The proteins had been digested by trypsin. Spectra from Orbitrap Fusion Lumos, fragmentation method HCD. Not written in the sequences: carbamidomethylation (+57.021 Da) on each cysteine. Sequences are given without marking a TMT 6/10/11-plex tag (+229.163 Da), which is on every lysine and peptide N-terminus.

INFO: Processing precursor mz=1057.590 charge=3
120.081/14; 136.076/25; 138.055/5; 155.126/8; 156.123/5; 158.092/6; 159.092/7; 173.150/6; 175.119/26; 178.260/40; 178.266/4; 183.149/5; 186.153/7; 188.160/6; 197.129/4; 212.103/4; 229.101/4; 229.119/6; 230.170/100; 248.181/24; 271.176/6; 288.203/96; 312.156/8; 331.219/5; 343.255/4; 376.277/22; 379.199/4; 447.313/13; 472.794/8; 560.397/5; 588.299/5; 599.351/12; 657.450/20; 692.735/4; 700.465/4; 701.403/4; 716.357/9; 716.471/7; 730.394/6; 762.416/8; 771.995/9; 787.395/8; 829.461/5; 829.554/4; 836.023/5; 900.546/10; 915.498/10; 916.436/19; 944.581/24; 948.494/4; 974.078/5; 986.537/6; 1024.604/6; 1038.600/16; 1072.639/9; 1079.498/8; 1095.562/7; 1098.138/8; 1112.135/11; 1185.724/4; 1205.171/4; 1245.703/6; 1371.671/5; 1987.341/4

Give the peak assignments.
intact tag at 230.170, y2 at 288.203, y1 at 175.119, immonium Y at 136.076, b4 at 944.581, b11(2+) at 1038.600, immonium F at 120.081, y5 at 599.351, b12(2+) at 1112.135, b9(2+) at 900.546, b7(2+) at 771.995, b5 at 1072.639, b4(2+) at 472.794, y6 at 762.416, internal-PVD at 312.156, b2 at 716.471, y8 at 1095.562, immonium W at 159.092, y2-NH3 at 271.176, y1-NH3 at 158.092, internal-LD at 229.119, a1 at 331.219, y10 at 1371.671, b8(2+) at 836.023, b10(2+) at 974.078, b6 at 1185.724, y7 at 948.494, b3 at 829.554, b13(2+) at 1205.171, internal-PV at 197.129

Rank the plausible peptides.
1) EKLDQLKQEFEFWYPVDLR, probability 0.99